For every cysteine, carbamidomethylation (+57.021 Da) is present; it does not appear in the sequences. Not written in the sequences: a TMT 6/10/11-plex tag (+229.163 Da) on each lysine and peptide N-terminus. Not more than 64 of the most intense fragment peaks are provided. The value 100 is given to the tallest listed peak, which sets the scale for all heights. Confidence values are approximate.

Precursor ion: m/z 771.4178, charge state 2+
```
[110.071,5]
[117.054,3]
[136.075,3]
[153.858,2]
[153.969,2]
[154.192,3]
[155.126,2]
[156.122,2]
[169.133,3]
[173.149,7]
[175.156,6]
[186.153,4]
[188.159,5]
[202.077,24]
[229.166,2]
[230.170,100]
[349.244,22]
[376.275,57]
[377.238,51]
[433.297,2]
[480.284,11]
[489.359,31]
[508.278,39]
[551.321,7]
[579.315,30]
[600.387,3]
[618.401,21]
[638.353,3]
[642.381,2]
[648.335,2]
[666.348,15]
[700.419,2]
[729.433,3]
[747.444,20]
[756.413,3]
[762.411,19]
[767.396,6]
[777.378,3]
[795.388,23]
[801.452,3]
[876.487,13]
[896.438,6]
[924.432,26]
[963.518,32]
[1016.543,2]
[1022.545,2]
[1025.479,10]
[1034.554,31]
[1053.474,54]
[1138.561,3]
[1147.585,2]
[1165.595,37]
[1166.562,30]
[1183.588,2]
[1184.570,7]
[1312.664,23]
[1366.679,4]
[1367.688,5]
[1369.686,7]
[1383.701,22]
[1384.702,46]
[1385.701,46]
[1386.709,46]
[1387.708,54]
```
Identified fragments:
mz,ion
230.170,intact tag
349.244,a1
376.275,y1
377.238,b1
480.284,a2
489.359,y2
508.278,b2
551.321,a3
579.315,b3
600.387,y3-18
618.401,y3
638.353,a4
648.335,b4-18
666.348,b4
729.433,y4-18
747.444,y4
762.411,parent-18^2
767.396,a5
777.378,b5-18
795.388,b5
876.487,y5
896.438,a6
924.432,b6
963.518,y6
1016.543,y7-18
1025.479,a7
1034.554,y7
1053.474,b7
1138.561,a8
1147.585,y8-18
1165.595,y8
1166.562,b8
Peptide matches:
1) FMASEEEIK (prob. 0.99)
Modifications: only the fixed ones
Share of listed intensity explained: 67%
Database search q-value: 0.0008
Precursor neutral mass: 1540.821 Da
Order not fixed by the main ion series: none

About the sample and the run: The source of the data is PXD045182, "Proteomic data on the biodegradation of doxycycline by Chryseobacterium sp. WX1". The analysed material came from Chryseobacterium sp. P567. Sample conditions: strain: WX1; material: cells; time: 24 h; medium: doxycycline degradation medium. The protease here was trypsin. The mass spectrometer used was Orbitrap Exploris 480, with HCD as the fragmentation method.